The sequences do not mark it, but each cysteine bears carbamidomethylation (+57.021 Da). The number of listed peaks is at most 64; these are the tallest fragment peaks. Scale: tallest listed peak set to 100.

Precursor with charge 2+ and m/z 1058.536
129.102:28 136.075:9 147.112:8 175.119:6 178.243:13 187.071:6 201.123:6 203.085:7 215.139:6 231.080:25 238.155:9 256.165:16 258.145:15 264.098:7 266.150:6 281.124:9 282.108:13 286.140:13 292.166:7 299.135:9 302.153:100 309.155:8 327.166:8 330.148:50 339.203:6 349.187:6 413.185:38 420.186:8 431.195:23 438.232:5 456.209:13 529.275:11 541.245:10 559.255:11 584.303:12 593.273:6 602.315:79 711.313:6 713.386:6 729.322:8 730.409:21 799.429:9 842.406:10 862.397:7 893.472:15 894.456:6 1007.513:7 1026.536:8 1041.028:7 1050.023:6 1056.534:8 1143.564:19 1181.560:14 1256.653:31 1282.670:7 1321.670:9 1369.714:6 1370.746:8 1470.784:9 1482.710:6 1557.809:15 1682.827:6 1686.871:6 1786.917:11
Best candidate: (ac)-MGVTQSTILSYYKPTQEK
Est. probability: 90%
Mods: acetylation on the N-terminus; Chemical formula: C94H150N22O31S; Explained intensity: 70%; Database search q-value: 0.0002
Ions assigned: y1-H2O 129.102, immonium Y 136.075, y1 147.112, internal VT 201.123, a2 203.085, internal TI 215.139, b2 231.080, y2-H2O 258.145, internal YK 292.166, a3 302.153, internal PTQ-H2O 309.155, internal PTQ 327.166, b3 330.148, b4-H2O 413.185, b4 431.195, internal PTQE 456.209, b5-H2O 541.245, b5 559.255, y5-H2O 584.303, y5 602.315, y6-NH3 713.386, b7-H2O 729.322, y6 730.409, b8-H2O 842.406, y7 893.472, p-NH3^2 1050.023, y8 1056.534, y9 1143.564, y10 1256.653, y12 1470.784, y13 1557.809, y15 1786.917

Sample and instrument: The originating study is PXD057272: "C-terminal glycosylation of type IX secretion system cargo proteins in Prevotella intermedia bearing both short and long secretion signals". Sample species: Prevotella intermedia ATCC 25611 = DSM 20706. The sample: strain: ATCC 25611; medium: brain-heart infusion and tryptic soy broth with hemin, vitamin K and cysteine; time: 24 h growth. Proteolysis: trypsin. Run on Orbitrap Fusion Lumos.